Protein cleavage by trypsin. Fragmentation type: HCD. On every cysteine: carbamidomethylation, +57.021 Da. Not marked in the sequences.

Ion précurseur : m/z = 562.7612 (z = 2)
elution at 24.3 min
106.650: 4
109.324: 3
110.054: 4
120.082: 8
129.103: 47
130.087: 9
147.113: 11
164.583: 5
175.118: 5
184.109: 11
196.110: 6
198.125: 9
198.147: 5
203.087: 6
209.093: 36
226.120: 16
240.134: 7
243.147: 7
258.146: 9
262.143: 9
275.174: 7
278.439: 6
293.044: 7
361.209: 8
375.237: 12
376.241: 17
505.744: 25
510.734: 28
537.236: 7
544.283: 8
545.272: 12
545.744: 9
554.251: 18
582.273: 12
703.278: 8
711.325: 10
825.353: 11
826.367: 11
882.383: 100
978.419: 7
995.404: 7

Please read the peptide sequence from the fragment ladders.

The precursor is at m/z 562.7612, its charge is 2+, and its neutral mass is 1123.508 Da.

y-ion ladder, read starting at the C-terminus, from H2O plus a proton (19.018):
y1 147.113: +128.095 = K
y2 275.174: +128.061 = Q
y4 582.273: +307.099 = possibly C(+57.02) + F (order not shown)
y5 711.325: +129.052 = E
y6 825.353: +114.028 = N
y7 882.383: +57.030 = G
Intact peptide (MH+) less the final y ion: 242.13 = possibly E + L/I, or K + N (order not shown)

b-ion series, N-terminus onward, starting at 1.007 (a proton):
b2 243.147: +242.140 = possibly E + L/I, or K + N (order not shown)
b? 703.278: +460.131 = an unassigned stretch
b? 978.419: +275.141 = possibly F + Q, or K + M(+15.99) (order not shown)
What remains between the final b ion and the whole peptide (MH+, less water)? 128.09 = K

Joining the ladders at b 703.278 and y 582.273: 160.03 = C(+57.02)
Joining the ladders at b 703.278 and y 275.174: 147.07 = F

That gives [242.140]GNECFQK; these steps do not settle the rest.

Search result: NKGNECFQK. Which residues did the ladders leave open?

NK accounts for the 242.140 gap (calc. 242.138).
The peptide's calculated mass is 1123.508 Da.

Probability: 99%
Peak identities: 120.082 is immonium F; 129.103 is y1-H2O; 130.087 is y1-NH3; 147.113 is y1; 226.120 is b2-NH3; 243.147 is b2; 258.146 is y2-NH3; 275.174 is y2; 505.744 is y8++; 554.251 is p-NH3++; 582.273 is y4; 703.278 is b6; 711.325 is y5; 825.353 is y6; 882.383 is y7; 978.419 is b8